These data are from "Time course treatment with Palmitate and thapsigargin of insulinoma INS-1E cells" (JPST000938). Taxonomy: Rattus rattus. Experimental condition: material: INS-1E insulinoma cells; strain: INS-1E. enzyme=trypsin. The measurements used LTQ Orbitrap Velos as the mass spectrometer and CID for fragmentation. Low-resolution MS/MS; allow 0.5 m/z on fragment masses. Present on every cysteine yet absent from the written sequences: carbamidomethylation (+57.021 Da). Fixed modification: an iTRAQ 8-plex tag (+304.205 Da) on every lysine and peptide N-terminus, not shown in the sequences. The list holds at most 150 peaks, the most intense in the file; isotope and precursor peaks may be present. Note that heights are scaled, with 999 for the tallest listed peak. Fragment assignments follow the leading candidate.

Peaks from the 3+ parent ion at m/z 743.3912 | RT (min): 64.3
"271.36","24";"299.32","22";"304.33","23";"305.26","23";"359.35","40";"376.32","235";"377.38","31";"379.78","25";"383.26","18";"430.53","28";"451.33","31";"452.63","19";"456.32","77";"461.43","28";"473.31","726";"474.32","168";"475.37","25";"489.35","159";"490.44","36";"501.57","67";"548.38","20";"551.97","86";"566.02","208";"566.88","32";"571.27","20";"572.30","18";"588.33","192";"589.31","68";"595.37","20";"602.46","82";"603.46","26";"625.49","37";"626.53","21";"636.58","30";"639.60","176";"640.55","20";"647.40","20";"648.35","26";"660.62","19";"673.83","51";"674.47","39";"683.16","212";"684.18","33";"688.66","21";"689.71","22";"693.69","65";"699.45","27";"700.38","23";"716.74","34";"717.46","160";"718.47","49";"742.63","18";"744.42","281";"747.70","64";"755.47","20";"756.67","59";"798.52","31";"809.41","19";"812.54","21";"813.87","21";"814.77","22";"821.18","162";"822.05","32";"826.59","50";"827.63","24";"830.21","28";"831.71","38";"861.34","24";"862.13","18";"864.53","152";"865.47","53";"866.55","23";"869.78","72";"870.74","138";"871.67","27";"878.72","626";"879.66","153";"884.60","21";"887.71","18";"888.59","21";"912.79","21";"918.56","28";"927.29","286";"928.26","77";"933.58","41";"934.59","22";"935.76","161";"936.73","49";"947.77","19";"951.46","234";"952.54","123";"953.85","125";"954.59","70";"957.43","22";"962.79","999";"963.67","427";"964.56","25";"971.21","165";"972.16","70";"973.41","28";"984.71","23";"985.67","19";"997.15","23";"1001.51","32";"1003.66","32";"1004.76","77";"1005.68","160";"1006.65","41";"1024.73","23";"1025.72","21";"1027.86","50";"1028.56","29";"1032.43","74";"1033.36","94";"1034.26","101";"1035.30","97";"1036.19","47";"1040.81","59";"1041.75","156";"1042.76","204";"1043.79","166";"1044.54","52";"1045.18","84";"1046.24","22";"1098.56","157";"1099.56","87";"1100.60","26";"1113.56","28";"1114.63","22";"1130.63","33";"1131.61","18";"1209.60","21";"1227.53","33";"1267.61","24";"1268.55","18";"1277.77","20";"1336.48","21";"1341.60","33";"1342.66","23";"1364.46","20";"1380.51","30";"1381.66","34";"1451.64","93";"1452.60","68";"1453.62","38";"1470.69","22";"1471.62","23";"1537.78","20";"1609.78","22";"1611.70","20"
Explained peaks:
mz,ion
376.32,b1
377.38,b1+i
456.32,y4-NH3
473.31,y4
474.32,y4+i
489.35,b2
490.44,b2+i
566.02,b7(2+)
571.27,y5-NH3
588.33,y5
589.31,y5+i
602.46,b3
603.46,b3+i
639.60,b8(2+)
683.16,b9(2+)
717.46,y6
718.47,y6+i
813.87,y13(2+)
821.18,b11(2+)
864.53,y7
865.47,y7+i
870.74,y14(2+)
878.72,b12(2+)
927.29,y15(2+)
935.76,b13(2+)
951.46,y8
952.54,y8+i
971.21,b14(2+)
1098.56,y9
1099.56,y9+i
1130.63,b7
1131.61,b7+i
1227.53,y10
1277.77,b8
1341.60,y11
1342.66,y11+i
1470.69,y12
1471.62,y12+i
Candidate: AIIRENEFSFEDNAIR (confidence 0.99)
PTMs: only the fixed ones
Precursor mass error: -1.0 ppm
Backbone bonds with an ion: 14 of 15
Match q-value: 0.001
Protein: Chromodomain-helicase-DNA-binding protein 4 (Chd4, E9PU01)
Location: 814-829
Stretches of unproven order: I15-R16